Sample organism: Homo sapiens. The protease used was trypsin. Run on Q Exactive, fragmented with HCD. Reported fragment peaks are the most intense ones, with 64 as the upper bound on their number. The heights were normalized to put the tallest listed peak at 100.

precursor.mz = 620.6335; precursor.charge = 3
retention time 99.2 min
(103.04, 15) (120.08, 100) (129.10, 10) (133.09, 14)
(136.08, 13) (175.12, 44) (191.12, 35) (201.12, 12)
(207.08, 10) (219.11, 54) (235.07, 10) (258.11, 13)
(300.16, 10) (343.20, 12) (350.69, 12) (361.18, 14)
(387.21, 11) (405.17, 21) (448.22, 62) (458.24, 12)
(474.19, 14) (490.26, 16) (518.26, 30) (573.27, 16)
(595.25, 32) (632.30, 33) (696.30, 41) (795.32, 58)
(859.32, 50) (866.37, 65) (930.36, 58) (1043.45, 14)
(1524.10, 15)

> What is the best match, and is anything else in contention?
FAADIISVLAM[Dioxidation]TM[Oxidation]SGER
Confidence in the match: probable, 90%

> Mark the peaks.
imm. F 120.08; y1+ 175.12; a2+ 191.12; IS internal 201.12; AM[Dioxidation]-CO internal 207.08; b2+ 219.11; AM[Dioxidation] internal 235.07; AAD internal 258.11; ADI internal 300.16; y3+ 361.18; b4+ 405.17; y4+ 448.22; a5+ 490.26; b5+ 518.26; y5+ 595.25; y6-CH4SO+ 632.30; y6+ 696.30; y7+ 859.32; y8-CH4SO+ 866.37; y8+ 930.36; y9+ 1043.45

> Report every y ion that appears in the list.
y1, y3, y4, y5, y6, y7, y8 and y9.

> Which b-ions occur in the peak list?
b2, b4 and b5.